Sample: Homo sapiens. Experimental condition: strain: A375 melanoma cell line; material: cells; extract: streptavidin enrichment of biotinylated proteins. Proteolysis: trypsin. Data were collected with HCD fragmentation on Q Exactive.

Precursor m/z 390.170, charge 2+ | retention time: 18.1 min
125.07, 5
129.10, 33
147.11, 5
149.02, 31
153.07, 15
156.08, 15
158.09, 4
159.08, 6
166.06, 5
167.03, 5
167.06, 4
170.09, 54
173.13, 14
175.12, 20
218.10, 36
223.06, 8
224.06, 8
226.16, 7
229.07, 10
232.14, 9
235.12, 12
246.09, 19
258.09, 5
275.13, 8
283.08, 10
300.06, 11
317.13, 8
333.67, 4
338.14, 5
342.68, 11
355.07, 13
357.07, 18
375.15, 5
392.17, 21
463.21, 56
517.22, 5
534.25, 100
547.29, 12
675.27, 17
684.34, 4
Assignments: 175.12: y1, 392.17: y3, 463.21: y4, 534.25: y5, 246.09: b2, 317.13: b3, 158.09: y1-NH3, 375.15: y3-NH3, 517.22: y5-NH3, 229.07: b2-NH3, 218.10: a2
Proposed peptides:
1. NMAAGC(+57.02)R (99%)
Molecular formula: C28H50N12O10S2
Monoisotopic mass: 778.3214 Da
Share of listed intensity explained: 45%
Cleavages seen: 4 of 6
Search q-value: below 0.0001
Protein: Chondroitin sulfate proteoglycan 4 (CSPG4, Q6UVK1)
Measured neutral mass: 778.325 Da